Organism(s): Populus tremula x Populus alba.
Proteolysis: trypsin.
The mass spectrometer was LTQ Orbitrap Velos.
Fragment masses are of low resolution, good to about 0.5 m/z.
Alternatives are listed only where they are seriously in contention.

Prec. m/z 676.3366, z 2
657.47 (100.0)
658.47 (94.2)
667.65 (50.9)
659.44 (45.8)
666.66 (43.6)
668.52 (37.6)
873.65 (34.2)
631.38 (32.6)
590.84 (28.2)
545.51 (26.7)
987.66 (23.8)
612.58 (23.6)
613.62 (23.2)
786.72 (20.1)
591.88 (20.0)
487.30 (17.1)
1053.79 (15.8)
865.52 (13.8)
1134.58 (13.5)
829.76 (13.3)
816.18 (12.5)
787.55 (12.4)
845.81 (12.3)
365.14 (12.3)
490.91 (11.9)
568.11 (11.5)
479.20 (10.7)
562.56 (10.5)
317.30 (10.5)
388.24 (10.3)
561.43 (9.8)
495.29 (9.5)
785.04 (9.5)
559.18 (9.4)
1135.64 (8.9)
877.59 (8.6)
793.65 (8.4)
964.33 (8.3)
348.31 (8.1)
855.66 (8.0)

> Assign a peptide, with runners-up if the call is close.
C[+57.0215]GFNSEGIVAVAK (99%)

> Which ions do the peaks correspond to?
{"y3": 317.30, "b3": 365.14, "y4": 388.24, "b4": 479.20, "y5": 487.30, "y11++": 568.11, "y7": 657.47, "prec-H2O++": 667.65, "y8": 786.72, "y8 isotope": 787.55, "b8": 865.52, "y9": 873.65, "b9": 964.33, "y10": 987.66, "b11 or y11": 1134.58}

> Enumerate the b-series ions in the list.
b3, b4, b8 and b9.

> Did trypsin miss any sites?
It has none.